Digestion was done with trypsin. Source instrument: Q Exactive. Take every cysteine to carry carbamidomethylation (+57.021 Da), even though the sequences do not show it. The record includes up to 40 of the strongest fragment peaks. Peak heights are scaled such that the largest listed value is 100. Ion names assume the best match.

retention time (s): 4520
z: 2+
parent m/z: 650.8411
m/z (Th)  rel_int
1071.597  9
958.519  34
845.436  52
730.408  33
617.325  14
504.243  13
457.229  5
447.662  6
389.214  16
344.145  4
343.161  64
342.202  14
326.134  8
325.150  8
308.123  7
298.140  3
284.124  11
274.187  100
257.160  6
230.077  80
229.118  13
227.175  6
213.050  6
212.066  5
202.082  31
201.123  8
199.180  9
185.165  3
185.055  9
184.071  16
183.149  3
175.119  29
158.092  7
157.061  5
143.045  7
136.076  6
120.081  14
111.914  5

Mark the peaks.
y1 (175.119) | y2 (274.187) | y3 (389.214) | y4 (504.243) | y5 (617.325) | y6 (730.408) | y7 (845.436) | y8 (958.519) | y9 (1071.597) | b2 (230.077) | b3 (343.161) | y1-NH3 (158.092) | y2-NH3 (257.160) | b2-H2O (212.066) | b2-NH3 (213.050) | b3-H2O (325.150) | b3-NH3 (326.134) | a2 (202.082) | internal LL-CO (199.180) | internal DL-CO (201.123) | internal LL (227.175) | internal DL (229.118) | internal DLL (342.202) | internal LDD (344.145) | internal DLLD (457.229)

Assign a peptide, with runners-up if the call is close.
- NDLLDLLDDVR (99%)

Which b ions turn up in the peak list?
b2 and b3.